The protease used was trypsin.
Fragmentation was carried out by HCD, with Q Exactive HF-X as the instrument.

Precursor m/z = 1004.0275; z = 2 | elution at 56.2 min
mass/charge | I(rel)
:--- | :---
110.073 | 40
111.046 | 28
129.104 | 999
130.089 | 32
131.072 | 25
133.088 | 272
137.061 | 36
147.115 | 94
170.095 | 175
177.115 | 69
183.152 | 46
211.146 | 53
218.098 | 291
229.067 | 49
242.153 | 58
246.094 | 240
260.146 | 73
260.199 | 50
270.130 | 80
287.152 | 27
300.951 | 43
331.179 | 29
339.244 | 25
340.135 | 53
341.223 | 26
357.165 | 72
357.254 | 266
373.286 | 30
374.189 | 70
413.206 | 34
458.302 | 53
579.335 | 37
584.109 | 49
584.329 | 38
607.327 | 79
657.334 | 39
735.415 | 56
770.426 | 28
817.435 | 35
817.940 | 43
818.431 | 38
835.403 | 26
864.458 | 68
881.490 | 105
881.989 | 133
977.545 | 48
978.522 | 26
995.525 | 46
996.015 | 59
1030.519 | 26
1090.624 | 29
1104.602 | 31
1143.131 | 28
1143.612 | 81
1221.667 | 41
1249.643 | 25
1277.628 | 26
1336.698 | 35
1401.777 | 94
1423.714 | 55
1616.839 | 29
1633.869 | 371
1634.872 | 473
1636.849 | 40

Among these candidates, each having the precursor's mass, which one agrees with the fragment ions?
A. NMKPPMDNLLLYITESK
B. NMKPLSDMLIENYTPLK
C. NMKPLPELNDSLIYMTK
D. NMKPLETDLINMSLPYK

B
Match counts for b and y ions: 6 for A, 18 for B, 8 for C and 8 for D.

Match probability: 0.99
Identified fragments: y_1-H2O (129.104), y_1-NH3 (130.089), y_1 (147.115), a_2 (218.098), b_2-NH3 (229.067), b_2 (246.094), y_2 (260.199), y_3-H2O (339.244), b_3-NH3 (357.165), y_3 (357.254), b_3 (374.189), internal PLSD (413.206), y_4 (458.302), b_5 (584.329), internal PLSDML (657.334), y_6 (735.415), y_14²⁺ (817.435), y_14²⁺ 13C (817.940), y_7 (864.458), y_15²⁺ (881.490), y_15²⁺ 13C (881.989), y_8 (977.545), prec-NH3²⁺ (995.525), b_9 (1030.519), y_9 (1090.624), b_10 (1143.612), y_10 (1221.667), y_11 (1336.698), y_14-NH3 (1616.839), y_14 (1633.869), y_14 13C (1634.872)
Likely co-fragmented peptide: IQVEHPVSEMVTGLDLIK, charge 2, m/z 1004.56; its peaks: b_2 (242.153), b_3 (341.223), y_3 (373.286), b_5 (607.327), b_11 (1249.643), y_13 (1401.777)